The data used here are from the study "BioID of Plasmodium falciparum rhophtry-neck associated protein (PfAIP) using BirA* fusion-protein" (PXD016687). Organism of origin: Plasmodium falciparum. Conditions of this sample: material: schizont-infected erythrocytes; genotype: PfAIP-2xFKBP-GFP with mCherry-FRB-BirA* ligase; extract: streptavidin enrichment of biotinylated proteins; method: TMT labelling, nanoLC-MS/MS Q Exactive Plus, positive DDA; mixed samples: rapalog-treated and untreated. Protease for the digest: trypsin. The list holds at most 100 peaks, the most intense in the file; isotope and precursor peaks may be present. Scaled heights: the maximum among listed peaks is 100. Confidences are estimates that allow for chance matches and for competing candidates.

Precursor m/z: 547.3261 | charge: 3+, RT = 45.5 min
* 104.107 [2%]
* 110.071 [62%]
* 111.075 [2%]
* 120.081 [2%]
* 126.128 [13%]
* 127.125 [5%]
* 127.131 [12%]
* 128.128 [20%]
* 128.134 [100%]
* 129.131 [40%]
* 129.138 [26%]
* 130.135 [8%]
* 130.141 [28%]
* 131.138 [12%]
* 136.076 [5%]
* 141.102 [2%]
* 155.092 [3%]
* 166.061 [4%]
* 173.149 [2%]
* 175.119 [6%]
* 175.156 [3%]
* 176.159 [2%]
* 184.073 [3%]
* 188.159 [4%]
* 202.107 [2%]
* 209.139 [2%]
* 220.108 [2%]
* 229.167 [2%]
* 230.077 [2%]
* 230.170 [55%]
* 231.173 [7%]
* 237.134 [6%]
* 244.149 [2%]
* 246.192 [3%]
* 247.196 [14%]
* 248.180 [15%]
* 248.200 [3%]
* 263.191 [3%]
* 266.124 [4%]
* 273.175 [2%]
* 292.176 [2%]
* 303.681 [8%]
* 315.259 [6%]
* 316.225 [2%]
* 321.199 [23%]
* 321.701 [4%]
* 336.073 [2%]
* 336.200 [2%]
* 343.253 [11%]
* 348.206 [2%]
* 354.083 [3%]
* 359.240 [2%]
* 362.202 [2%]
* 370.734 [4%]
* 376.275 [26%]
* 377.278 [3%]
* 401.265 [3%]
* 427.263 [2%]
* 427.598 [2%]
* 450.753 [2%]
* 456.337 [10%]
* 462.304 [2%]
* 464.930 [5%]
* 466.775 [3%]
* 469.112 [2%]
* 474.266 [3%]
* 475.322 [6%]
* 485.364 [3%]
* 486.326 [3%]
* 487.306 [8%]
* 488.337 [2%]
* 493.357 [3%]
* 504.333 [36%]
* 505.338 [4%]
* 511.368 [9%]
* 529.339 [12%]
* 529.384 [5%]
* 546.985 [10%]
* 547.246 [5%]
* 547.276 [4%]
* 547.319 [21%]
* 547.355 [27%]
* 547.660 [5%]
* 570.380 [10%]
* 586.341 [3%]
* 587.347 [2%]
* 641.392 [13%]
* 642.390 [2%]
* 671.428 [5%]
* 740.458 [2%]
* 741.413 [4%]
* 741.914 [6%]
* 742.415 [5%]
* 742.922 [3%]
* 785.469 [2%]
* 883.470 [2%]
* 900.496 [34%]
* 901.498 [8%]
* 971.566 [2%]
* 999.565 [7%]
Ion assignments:
376.28  y1 +K(+229.16)
504.33  y2 +Q
641.39  y3 +H
321.20  y3++
740.46  y4 +V
370.73  y4++
343.25  b1 +(+229.16)-I
456.34  b2 +L
570.38  b3 +N
671.43  b4 +T
785.47  b5 +N
900.50  b6 +D
999.57  b7 +V
486.33  y2-H2O
487.31  y2-NH3
883.47  b6-NH3
315.26  a1
971.57  a7
547.32  precursor+++
209.14  internal VH-CO
230.08  internal ND
237.13  internal VH
266.12  internal HQ
110.07  imm H
230.17  cleaved tag
126.13  reporter
127.13  reporter
127.13  reporter
128.13  reporter
128.13  reporter
129.13  reporter
129.14  reporter
130.14  reporter
130.14  reporter
131.14  reporter
111.08  imm H M+1
231.17  cleaved tag M+1
321.70  y3++ M+1
377.28  y1 M+1
505.34  y2 M+1
642.39  y3 M+1
901.50  b6 M+1
Top hit: (+229.16)-ILNTNDVHQK(+229.16) (99%)
Modifications: a TMT 6/10/11-plex tag on the N-terminus and a TMT 6/10/11-plex tag on K10; Formula: C66[13C]8H124N18[15N]2O21; Calculated mass: 1638.9459 Da; Error: +6.4 ppm; Intensity explained: 72%; Backbone bonds with an ion: 9 of 9; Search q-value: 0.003; Source protein: NOT family protein, putative (PF3D7_1417200, Q8ILS4); Precursor neutral mass: 1638.956 Da; Termini: one end was not made by the enzyme